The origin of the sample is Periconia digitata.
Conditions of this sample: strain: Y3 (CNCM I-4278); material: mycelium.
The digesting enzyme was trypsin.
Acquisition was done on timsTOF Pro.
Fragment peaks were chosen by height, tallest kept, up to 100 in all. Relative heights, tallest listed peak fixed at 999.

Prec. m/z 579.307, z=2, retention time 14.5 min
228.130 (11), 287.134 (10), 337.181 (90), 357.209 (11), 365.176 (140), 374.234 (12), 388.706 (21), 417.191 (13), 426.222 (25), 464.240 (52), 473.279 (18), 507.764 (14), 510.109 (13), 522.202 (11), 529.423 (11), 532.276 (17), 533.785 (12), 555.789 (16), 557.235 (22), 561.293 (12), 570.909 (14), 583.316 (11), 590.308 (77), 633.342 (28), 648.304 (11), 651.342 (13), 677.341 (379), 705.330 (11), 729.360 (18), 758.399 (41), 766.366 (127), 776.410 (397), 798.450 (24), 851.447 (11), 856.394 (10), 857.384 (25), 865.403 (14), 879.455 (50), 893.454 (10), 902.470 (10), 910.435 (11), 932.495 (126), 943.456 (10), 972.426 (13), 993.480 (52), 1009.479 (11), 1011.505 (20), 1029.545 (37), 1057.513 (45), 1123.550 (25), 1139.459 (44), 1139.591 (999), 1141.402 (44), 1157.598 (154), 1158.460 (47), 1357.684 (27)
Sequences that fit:
* QPGVVSTDLNK, firm, 99%
Modifications: none
Chemical formula: C49H84N14O18
Monoisotopic mass: 1156.6088 Da
Bonds covered: 7 of 10
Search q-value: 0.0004
Source protein: NAD(P)-binding protein (PDIGIT_LOCUS2719, A0A9W4XR56)
Measured neutral mass: 1156.599 Da
Peptide ends: one end was not made by the enzyme
Residues whose order the peaks leave open: G3-V4, T7-D8, L9-N10
Fragment ions:
| m/z | ion |
|---|---|
| 228.13 | LN internal |
| 357.21 | y3-NH3 |
| 365.18 | b4-NH3 |
| 374.23 | y3 |
| 388.71 | y7^2 |
| 417.19 | STDL internal |
| 464.24 | b5-NH3 |
| 590.31 | y5 |
| 651.34 | b7-H2O |
| 677.34 | y6 |
| 758.40 | y7-H2O |
| 766.37 | b8-H2O |
| 776.41 | y7 |
| 879.46 | b9-H2O |
| 932.50 | y9 |
| 993.48 | b10-H2O |
| 1011.51 | b10 |
| 1029.55 | y10 |
| 1157.60 | precursor |